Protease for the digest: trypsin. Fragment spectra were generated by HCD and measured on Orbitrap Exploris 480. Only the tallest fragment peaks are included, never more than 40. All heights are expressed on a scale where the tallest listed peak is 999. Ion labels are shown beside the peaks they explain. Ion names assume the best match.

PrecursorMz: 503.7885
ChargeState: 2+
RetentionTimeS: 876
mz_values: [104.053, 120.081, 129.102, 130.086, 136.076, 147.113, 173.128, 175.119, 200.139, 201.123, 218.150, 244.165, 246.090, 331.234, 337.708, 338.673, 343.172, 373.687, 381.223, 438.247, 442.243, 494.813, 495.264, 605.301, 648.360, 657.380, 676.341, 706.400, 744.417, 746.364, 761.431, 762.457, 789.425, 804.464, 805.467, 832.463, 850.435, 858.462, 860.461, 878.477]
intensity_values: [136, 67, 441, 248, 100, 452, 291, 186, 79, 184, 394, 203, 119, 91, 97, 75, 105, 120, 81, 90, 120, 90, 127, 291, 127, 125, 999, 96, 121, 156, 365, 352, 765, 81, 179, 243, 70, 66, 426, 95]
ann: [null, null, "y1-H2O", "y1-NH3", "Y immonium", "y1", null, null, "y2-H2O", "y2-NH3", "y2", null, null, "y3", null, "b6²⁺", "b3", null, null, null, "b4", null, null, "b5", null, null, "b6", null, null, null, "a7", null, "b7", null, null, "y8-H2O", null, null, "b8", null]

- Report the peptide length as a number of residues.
  Peptide length = 9 residues.

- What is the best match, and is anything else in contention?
  RADVYALAK [confident, 99%]